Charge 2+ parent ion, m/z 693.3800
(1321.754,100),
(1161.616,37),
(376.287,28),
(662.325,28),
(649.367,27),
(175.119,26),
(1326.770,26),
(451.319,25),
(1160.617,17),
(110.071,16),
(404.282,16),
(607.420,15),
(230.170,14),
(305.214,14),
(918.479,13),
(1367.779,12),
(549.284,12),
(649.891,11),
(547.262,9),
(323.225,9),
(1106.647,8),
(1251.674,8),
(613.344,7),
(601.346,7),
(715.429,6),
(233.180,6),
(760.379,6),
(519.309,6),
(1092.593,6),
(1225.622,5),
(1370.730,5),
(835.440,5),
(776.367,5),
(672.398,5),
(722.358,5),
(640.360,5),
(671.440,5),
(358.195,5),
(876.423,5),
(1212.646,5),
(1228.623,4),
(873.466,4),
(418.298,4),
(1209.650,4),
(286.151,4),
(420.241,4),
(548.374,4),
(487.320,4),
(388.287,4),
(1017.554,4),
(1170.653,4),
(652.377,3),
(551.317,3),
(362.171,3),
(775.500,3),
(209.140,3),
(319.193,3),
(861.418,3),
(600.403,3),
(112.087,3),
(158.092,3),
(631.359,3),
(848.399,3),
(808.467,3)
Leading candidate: [+304.2071]-VM[+15.9949]LASW[+3.9949]AQR
Confidence in the match: 55%
Measured neutral mass: 1384.745 Da
Fragment ions: [(112.087, "Imm-R-NH3"), (158.092, "y1-NH3"), (175.119, "y1"), (286.151, "y2-NH3"), (305.214, "intact tag"), (376.287, "a1"), (404.282, "b1"), (487.320, "b2-CH4SO"), (547.262, "y4-NH3"), (551.317, "b2"), (600.403, "b3-CH4SO"), (671.440, "b4-CH4SO"), (722.358, "y6"), (835.440, "y7"), (918.479, "y8-CH4SO")]

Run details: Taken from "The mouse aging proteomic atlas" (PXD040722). This sample is of Mus musculus origin. Sample conditions: strain: C57BL/6J; genotype: wild type; mixed in run: ages 6, 15, 24 and 30 months. Protein cleavage by trypsin. Analysis was carried out on Orbitrap Fusion Lumos.